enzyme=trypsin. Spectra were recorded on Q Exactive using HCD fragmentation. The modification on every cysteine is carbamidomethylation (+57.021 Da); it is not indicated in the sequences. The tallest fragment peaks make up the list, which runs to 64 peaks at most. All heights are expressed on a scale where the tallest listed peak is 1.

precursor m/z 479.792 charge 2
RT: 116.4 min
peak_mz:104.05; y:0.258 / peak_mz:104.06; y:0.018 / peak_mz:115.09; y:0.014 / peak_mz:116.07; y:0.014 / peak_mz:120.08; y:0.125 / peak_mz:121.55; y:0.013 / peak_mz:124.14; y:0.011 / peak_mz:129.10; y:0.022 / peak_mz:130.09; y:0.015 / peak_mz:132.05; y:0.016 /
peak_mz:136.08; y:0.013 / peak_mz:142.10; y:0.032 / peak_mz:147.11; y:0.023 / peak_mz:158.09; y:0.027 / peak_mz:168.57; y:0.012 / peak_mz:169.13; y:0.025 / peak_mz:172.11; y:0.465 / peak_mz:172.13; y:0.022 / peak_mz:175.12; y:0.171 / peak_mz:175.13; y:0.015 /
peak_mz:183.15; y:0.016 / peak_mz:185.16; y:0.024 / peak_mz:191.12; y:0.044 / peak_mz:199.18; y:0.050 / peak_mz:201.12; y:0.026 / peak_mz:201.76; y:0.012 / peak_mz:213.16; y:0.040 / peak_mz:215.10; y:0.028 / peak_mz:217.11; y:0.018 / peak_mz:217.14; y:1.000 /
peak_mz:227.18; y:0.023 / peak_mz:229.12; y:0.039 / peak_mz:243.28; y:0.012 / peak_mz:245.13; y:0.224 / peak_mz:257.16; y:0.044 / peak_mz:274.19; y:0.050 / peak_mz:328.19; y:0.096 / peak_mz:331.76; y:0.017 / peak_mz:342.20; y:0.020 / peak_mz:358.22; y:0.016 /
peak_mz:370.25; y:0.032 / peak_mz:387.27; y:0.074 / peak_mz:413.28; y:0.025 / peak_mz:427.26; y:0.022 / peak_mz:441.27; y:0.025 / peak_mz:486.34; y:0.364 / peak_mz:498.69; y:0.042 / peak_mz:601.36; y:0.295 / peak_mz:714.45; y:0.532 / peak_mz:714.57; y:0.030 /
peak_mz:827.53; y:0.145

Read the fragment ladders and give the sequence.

The 2+ precursor at m/z 479.792 corresponds to a neutral mass of 957.569 Da.

From the C-terminus, the y series, with water plus one proton (19.018) as its origin:
y1 175.12: +156.10 = R
y2 274.19: +99.07 = V
y3 387.27: +113.08 = L/I
y4 486.34: +99.07 = V
y5 601.36: +115.02 = D
y6 714.45: +113.09 = L/I
y7 827.53: +113.08 = L/I
MH+ - last y ion: 131.05 = M

b series | from N-terminus | start H+ (1.007):
b2 245.13: +244.12 = a gap, perhaps F + P, or L/I + M
b3 358.22: +113.09 = L/I

MLLDVLVR is the matched peptide, and its calculated mass is 957.568 Da. The mass differences alone cannot distinguish L from I.

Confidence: 99%
Matched peaks:
  175.12 y1
  274.19 y2
  387.27 y3
  486.34 y4
  601.36 y5
  714.45 y6
  827.53 y7
  245.13 b2
  358.22 b3
  158.09 y1-NH3
  257.16 y2-NH3
  370.25 y3-NH3
  217.14 a2
  185.16 internal VL-CO
  199.18 internal LL-CO
  201.12 internal LD-CO
  213.16 internal VL
  215.10 internal DV
  227.18 internal LL
  229.12 internal LD
  328.19 internal LDV
  342.20 internal LLD
  427.26 internal DVLV
  441.27 internal LLDV
  104.05 imm M